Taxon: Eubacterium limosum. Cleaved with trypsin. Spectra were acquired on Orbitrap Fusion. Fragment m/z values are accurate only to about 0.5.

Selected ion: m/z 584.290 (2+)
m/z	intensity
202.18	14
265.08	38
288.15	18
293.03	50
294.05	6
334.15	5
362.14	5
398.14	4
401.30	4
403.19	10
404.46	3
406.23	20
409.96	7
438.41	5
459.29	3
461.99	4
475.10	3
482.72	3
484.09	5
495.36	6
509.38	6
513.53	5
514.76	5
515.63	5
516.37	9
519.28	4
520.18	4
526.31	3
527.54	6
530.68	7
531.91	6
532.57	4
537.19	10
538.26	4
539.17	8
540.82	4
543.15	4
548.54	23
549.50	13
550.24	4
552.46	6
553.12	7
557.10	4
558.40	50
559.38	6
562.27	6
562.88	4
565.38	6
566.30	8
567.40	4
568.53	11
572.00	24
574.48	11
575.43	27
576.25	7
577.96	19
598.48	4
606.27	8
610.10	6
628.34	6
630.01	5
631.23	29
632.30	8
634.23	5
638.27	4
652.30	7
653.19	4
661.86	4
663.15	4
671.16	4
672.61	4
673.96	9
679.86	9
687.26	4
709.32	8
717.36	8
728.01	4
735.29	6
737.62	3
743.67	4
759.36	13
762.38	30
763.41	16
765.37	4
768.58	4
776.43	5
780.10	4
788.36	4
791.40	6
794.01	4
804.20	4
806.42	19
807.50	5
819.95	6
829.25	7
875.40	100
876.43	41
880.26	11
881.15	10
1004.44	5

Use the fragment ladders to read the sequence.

The precursor appears at m/z 584.290 with charge 2+; its neutral mass is 1166.565 Da.

Stepping through the y ions from the C-terminus, beginning from water plus a proton (19.018):
y2 288.15: +269.13 = a gap that may be L/I + R (this step gives no order)
y3 403.19: +115.04 = D
y4 516.37: +113.18 = L/I
y5 631.23: +114.86 = D
y6 762.38: +131.15 = M
y7 875.40: +113.02 = L/I
y8 1004.44: +129.04 = E
Going from the last y ion to the whole peptide (MH+): 163.13 = Y

b ions in order from the N-terminus, measured from a proton (1.007):
b2 293.03: +292.02 = a gap that may be E + Y (this step gives no order)
b3 406.23: +113.20 = L/I
b4 537.19: +130.96 = M
b5 652.30: +115.11 = D
b6 765.37: +113.07 = L/I
b7 880.26: +114.89 = D
Going from the last b ion to the whole peptide (MH+ minus water): 269.30 = a gap that may be L/I + R (this step gives no order)

That gives YELMDLD(269.13 Da); these steps do not settle the rest. Mass does not tell L from I, so L stands for either.

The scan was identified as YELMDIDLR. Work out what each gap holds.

269.13 = LR (calculated 269.185)
The whole peptide comes to 1166.564 Da, against 1166.565 measured.

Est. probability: 0.99
Interpreted peaks:
288.15 → y2
403.19 → y3
516.37 → y4
631.23 → y5
762.38 → y6
875.40 → y7
1004.44 → y8
293.03 → b2
406.23 → b3
537.19 → b4
652.30 → b5
765.37 → b6
880.26 → b7
634.23 → b5-H2O
265.08 → a2
575.43 → parent-H2O 2+
538.26 → b4 isotope
632.30 → y5 isotope
763.41 → y6 isotope
876.43 → y7 isotope